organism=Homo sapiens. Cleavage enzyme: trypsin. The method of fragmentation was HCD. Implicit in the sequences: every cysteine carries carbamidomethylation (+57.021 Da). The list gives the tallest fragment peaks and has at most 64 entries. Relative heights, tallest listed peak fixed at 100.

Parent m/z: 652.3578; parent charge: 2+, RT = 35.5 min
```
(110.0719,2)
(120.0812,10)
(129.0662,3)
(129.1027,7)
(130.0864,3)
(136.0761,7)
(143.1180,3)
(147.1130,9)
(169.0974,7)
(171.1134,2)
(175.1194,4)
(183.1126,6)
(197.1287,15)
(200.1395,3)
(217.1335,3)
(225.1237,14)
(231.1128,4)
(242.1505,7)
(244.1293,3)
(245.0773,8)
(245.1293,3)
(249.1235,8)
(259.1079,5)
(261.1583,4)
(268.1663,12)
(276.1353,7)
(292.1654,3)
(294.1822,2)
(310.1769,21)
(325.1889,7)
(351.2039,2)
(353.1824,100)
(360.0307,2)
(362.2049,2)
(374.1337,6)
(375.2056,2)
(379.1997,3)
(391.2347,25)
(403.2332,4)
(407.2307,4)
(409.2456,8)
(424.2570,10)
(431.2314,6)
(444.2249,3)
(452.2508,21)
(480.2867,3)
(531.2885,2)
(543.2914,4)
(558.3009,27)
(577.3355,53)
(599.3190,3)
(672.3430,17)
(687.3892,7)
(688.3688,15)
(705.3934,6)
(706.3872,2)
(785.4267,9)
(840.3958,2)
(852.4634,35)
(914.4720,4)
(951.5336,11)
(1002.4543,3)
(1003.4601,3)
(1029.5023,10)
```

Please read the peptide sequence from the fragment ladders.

At charge 2+, a precursor m/z of 652.3578 gives a neutral mass of 1302.701 Da.

The y-ion series, read from the C-terminus, with a start of 19.018 (water plus a proton):
y1 147.1130: +128.0952 = K
y2 310.1769: +163.0639 = Y
y3 409.2456: +99.0687 = V
y4 480.2867: +71.0411 = A
y5 577.3355: +97.0488 = P
y6 705.3934: +128.0579 = Q
y7 852.4634: +147.0700 = F
y8 951.5336: +99.0702 = V
The gap from the last y ion to the whole peptide (MH+) is 352.17, which corresponds to a gap, not read here

Stepping through the b ions from the N-terminus, beginning from a proton (1.007):
b 225.1237: +224.1164 = a gap, not read here
b 353.1824: +128.0587 = Q
b 452.2508: +99.0684 = V
b 599.3190: +147.0682 = F

Result: [gap 224.1164]QVFQPAVYK, incomplete where a mass is shown.

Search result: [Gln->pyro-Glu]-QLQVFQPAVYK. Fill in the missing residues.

224.1164 = [Gln->pyro-Glu]-QL (calculated 224.116)
Calculated mass 1302.697 Da; observed 1302.701 Da.

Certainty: confident
Matched peaks: 120.0812 [imm. F]; 129.1027 [y1-H2O]; 130.0864 [y1-NH3]; 136.0761 [imm. Y]; 143.1180 [internal-AV-CO]; 147.1130 [y1]; 169.0974 [internal-PA]; 171.1134 [internal-AV]; 197.1287 [a2]; 225.1237 [b2]; 242.1505 [internal-LQ]; 268.1663 [internal-PAV]; 276.1353 [internal-FQ]; 292.1654 [y2-H2O]; 310.1769 [y2]; 325.1889 [a3]; 353.1824 [b3]; 375.2056 [internal-QVF]; 391.2347 [y3-H2O]; 409.2456 [y3]; 424.2570 [a4]; 431.2314 [internal-PAVY]; 444.2249 [internal-FQPA]; 452.2508 [b4]; 480.2867 [y4]; 577.3355 [y5]; 599.3190 [b5]; 688.3688 [y6-NH3]; 705.3934 [y6]; 852.4634 [y7]; 951.5336 [y8]